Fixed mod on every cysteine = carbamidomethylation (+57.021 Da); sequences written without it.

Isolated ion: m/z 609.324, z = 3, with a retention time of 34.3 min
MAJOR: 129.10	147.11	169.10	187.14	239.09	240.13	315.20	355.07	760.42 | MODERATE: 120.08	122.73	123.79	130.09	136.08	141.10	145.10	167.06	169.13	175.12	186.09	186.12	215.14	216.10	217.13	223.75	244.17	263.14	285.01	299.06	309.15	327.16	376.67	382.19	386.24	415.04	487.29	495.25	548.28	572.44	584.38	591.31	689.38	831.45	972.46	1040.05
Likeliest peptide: TLPAAPASANTAATTTAPAK
Confidence: 0.90
Modified residues: none
Calculated monoisotopic mass: 1824.9581 Da
Backbone bonds with an ion: 8 of 19
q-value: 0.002
Protein's organism: Mus musculus
Precursor neutral mass: 1824.950 Da
Assigned peaks: y1-H2O = 129.10, y1-NH3 = 130.09, y1 = 147.11, a2 = 187.14, b2 = 215.14, int PAA = 240.13, y3 = 315.20, int APAS = 327.16, y4 = 386.24, y5 = 487.29, int PAAPAS = 495.25, y7 = 689.38, y8 = 760.42, y9 = 831.45

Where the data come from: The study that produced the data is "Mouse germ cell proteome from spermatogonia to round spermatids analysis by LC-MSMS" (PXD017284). The sample was prepared from Mus musculus. For digestion, trypsin was used. Measured on Q Exactive HF (HCD).